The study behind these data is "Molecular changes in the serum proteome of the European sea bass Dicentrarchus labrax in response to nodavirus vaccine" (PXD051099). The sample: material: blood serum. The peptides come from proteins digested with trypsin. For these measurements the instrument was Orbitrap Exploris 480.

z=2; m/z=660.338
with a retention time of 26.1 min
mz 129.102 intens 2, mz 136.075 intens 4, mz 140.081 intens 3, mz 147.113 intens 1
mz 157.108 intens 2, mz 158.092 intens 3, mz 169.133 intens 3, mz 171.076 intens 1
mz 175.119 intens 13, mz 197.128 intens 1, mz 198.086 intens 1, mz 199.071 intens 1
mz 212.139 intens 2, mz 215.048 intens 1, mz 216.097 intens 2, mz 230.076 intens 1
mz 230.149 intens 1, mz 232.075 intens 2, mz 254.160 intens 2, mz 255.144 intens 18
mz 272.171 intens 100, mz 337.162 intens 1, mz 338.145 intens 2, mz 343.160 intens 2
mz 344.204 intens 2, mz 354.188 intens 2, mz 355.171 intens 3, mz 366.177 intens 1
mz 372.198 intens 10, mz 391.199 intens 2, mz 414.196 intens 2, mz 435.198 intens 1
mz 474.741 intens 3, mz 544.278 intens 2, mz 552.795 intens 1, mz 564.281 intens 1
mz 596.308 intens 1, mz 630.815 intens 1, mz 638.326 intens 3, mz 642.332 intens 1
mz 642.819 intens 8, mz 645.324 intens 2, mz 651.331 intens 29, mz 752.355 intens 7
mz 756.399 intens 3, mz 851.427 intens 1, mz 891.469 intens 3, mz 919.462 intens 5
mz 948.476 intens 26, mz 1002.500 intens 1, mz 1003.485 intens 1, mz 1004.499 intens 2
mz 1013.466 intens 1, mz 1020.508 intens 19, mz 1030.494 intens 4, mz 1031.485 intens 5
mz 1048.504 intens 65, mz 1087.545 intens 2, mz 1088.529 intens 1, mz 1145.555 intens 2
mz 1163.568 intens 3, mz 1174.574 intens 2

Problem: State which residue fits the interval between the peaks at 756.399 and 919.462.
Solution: A gap of 163.063 fits tyrosine (Y), residue mass 163.063.

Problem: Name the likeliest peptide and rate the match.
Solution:
  QSRPVTSYEPR (confidence 0.99)

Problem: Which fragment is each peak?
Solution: 272.171 y2, 1048.504 b9, 651.331 parent-H2O 2+, 948.476 y8, 1020.508 a9, 255.144 y2-NH3, 175.119 y1, 372.198 b3, 752.355 y6, 1031.485 b9-NH3, 919.462 b8, 136.075 Imm-Y, 1030.494 b9-H2O, 169.133 internal-PV-CO, 355.171 b3-NH3, 158.092 y1-NH3, 756.399 b7, 474.741 y8 2+, 891.469 a8, 1145.555 b10, 254.160 y2-H2O, 354.188 b3-H2O, 216.097 b2, 157.108 y1-H2O, 1087.545 y9-NH3, 1174.574 y10-NH3, 344.204 a3, 544.278 y9-NH3 2+, 596.308 y10 2+, 851.427 y7, 564.281 y4, 197.128 internal-PV, 199.071 b2-NH3, 552.795 y9 2+, 198.086 b2-H2O

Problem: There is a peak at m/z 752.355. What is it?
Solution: At m/z 752.355: y6, corresponding to the last 6 residues (TSYEPR), charge 1+.